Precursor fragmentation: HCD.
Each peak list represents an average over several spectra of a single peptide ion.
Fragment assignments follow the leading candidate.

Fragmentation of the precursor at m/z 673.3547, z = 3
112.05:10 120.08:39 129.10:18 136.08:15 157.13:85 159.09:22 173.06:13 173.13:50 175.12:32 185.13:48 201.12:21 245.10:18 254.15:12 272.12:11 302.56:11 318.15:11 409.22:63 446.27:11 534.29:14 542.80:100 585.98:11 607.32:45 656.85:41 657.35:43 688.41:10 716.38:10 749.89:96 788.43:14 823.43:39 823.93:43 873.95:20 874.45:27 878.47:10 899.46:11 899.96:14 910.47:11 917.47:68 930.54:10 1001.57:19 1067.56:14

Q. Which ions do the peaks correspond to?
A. immonium F at 120.08; a2 at 157.13; immonium W at 159.09; int. LS-CO at 173.13; y1 at 175.12; b2 at 185.13; int. LS at 201.12; b3-H2O at 254.15; y3 at 409.22; y9-NH3++ at 534.29; y9++ at 542.80; y10++ at 607.32; y11++ at 656.85; y11++ M+1 at 657.35; y12++ at 749.89; y13++ at 823.43; y13++ M+1 at 823.93; y14++ at 873.95; y14++ M+1 at 874.45; y15++ at 917.47; y9-NH3 at 1067.56

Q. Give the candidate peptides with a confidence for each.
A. {"ALSTFWVEPPRIPDFSR": "99%"}

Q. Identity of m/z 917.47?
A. Assignment for m/z 917.47: y15++, i.e. the last 15 residues (STFWVEPPRIPDFSR), charge 2+.

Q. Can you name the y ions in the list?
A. y1, y3, y9, y10, y11, y12, y13, y14 and y15.

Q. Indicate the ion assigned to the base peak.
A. m/z 542.80 is identified as y9++, representing the last 9 residues (PPRIPDFSR), charge 2+.

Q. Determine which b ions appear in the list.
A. b2.